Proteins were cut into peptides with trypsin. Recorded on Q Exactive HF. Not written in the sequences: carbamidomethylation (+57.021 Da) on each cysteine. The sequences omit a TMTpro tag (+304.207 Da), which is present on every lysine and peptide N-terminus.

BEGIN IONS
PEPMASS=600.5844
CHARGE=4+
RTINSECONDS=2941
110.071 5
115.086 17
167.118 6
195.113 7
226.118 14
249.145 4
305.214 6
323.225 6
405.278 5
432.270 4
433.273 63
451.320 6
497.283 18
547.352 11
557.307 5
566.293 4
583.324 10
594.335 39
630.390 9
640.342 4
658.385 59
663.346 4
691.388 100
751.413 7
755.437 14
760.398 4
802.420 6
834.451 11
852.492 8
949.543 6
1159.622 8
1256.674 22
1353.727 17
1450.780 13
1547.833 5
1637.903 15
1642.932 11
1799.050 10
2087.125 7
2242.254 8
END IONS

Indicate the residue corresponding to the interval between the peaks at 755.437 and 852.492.
The peaks are 97.055 apart, matching proline (P) with residue mass 97.053.

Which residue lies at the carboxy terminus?
Arginine, written R.

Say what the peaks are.
497.283 [y5+]; 249.145 [y5++]; 594.335 [y6+]; 691.388 [y7+]; 1159.622 [y12+]; 1256.674 [y13+]; 1353.727 [y14+]; 1450.780 [y15+]; 1547.833 [y16+]; 433.273 [b1+]; 658.385 [b3+]; 755.437 [b4+]; 852.492 [b5+]; 949.543 [b6+]; 802.420 [y8-NH3+]; 405.278 [a1+]; 630.390 [a3+]; 167.118 [PP-CO internal]; 195.113 [PP internal]; 226.118 [PQ internal]; 557.307 [PPPPPA internal]; 566.293 [PPATAQ internal]; 583.324 [PPPPPP internal]; 305.214 [cleaved tag]

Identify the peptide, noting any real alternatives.
  QPQPPPPPPPATAQPPPGAPR - 99%